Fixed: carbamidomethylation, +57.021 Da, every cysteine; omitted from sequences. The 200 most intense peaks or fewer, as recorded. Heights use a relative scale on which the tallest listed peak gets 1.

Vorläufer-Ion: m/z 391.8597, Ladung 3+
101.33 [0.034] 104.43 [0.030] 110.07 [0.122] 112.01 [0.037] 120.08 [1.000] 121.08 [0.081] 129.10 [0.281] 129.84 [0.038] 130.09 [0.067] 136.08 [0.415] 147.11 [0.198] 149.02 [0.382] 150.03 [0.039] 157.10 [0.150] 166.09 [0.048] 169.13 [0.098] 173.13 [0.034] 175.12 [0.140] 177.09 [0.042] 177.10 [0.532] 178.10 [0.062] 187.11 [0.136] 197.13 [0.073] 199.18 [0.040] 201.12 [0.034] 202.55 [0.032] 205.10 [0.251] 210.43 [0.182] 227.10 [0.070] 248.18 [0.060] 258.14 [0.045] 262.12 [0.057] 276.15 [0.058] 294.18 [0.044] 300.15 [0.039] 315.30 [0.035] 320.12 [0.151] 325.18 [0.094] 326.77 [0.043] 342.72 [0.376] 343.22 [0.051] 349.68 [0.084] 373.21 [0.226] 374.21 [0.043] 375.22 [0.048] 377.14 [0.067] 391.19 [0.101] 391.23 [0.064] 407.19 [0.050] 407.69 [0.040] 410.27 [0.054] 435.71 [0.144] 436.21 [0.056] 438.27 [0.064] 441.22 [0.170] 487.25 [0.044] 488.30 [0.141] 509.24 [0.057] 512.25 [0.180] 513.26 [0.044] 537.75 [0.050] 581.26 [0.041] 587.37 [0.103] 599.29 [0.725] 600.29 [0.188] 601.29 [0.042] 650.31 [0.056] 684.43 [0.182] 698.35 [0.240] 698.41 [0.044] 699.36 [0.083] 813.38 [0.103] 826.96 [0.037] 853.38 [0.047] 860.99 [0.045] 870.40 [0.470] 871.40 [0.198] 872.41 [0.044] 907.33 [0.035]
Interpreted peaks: 175.12 (y_1 +R), 441.22 (y_3 +HE), 512.25 (y_4 +A), 599.29 (y_5 +S), 300.15 (y_5^2), 698.35 (y_6 +V), 349.68 (y_6^2), 813.38 (y_7 +D), 407.19 (y_7^2), 509.24 (y_9^2 +FG), 537.75 (y_10^2 +G), 157.10 (b_2 +VG), 870.40 (b_9), 435.71 (b_9^2), 853.38 (y_8-NH3), 129.10 (a_2), 177.10 (int. GF-CO), 187.11 (int. VS), 205.10 (int. GF), 258.14 (int. VSA), 262.12 (int. GFG), 320.12 (int. FGD), 377.14 (int. GFGD), 110.07 (immonium H), 120.08 (immonium F), 121.08 (immonium F+i), 178.10 (int. GF-CO+i), 407.69 (y_7^2+i), 436.21 (b_9^2+i), 513.26 (y_4+i), 600.29 (y_5+i), 601.29 (y_5+2i), 699.36 (y_6+i), 871.40 (b_9+i), 872.41 (b_9+2i)
Matches:
1) VGFGDVSAHER [99%]
PTMs: none
Formula: C50H76N16O17
Calculated monoisotopic mass: 1172.5574 Da
Mass error: -0.1 ppm
Measured neutral mass: 1172.557 Da

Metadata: Biological source: Actinia fragacea. SDT lysis with sonication (tissues homogenised), FASP with trypsin digestion, C18 desalting; nano-LC-MS/MS on PepMap C18 column, Q Exactive HF, positive mode, data-dependent top-15 acquisition. Protease: trypsin. Instrument: Q Exactive HF.